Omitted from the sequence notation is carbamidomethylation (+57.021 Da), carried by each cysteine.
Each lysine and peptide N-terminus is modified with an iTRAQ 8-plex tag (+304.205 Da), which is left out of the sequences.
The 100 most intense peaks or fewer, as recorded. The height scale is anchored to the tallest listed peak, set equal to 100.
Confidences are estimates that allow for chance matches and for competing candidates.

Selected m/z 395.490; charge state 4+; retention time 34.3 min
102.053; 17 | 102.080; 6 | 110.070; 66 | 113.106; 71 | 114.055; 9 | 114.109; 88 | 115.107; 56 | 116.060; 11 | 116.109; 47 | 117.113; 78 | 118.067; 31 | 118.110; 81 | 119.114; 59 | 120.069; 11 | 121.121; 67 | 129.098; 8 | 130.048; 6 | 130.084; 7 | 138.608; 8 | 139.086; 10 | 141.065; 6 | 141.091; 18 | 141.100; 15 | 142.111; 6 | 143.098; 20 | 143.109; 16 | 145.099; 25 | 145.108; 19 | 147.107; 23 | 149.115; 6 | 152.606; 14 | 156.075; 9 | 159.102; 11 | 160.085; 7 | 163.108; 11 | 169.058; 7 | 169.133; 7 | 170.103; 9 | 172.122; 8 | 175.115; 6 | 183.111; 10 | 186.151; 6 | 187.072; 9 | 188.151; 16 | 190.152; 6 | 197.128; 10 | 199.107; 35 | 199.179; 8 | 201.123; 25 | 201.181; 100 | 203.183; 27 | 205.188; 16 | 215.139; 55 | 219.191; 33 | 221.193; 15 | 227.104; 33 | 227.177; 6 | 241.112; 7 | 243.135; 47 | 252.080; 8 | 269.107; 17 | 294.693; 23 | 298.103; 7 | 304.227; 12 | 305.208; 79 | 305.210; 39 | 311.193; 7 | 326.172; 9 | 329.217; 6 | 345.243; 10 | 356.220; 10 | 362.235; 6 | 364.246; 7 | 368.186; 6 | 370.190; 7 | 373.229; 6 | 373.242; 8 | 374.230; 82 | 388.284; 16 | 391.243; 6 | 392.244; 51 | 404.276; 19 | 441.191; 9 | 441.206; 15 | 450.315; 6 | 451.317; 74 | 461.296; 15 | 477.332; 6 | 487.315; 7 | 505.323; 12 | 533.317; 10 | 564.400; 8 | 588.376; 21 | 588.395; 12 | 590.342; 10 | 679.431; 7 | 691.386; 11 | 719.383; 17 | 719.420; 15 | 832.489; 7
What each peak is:
mz,ion
451.32,y1
588.38,y2
294.69,y2²⁺
719.42,y3
832.49,y4
392.24,b1
505.32,b2
487.32,b2-H2O
364.25,a1
477.33,a2
391.24,precursor-NH3⁴⁺
110.07,immonium H
305.21,cleaved tag
113.11,reporter ion
114.11,reporter ion
115.11,reporter ion
116.11,reporter ion
117.11,reporter ion
118.11,reporter ion
119.11,reporter ion
121.12,reporter ion
Top candidate: SILEIMHK 98%
Mods: only the fixed ones; Elemental formula: C57[13C]14H123N17[15N]2O18S; Bond coverage: 6 of 7; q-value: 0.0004; Protein match: Insulin-like growth factor 2 mRNA-binding protein 3 (Igf2bp3, Q9CPN8); Species: Mus musculus; Neutral mass: 1577.931 Da

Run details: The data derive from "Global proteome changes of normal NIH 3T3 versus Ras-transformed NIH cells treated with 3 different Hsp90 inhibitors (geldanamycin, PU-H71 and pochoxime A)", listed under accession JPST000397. organism=Mus musculus. Conditions of this sample: material: cultured fibroblast cells; time: 24 h treatment; medium: DMEM with 10% fetal bovine serum; mixed in run: normal NIH-3T3 and Ras-transformed NIH-3T3 cells treated with vehicle (DMSO), geldanamycin, PU-H71 or pochoxime A. Proteins were digested with trypsin. Analysis was carried out on TripleTOF 5600.